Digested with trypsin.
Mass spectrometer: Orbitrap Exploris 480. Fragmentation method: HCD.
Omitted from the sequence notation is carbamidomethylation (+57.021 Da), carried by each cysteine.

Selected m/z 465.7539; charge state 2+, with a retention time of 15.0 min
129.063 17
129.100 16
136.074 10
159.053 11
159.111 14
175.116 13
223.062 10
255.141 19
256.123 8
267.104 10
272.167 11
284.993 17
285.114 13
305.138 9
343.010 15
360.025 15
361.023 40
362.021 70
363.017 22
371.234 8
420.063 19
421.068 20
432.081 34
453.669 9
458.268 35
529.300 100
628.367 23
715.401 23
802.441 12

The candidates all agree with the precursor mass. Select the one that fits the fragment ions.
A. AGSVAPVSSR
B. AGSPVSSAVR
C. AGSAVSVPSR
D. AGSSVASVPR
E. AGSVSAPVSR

Option D, AGSSVASVPR. Looking at matched b and y ions, we get 4 for A, 4 for B, 5 for C, 8 for D and 6 for E.

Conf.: almost certain
Marked peaks: 129.06 -> b2+, 175.12 -> y1+, 255.14 -> y2-NH3+, 272.17 -> y2+, 285.11 -> b4-H2O+, 371.23 -> y3+, 458.27 -> y4+, 529.30 -> y5+, 628.37 -> y6+, 715.40 -> y7+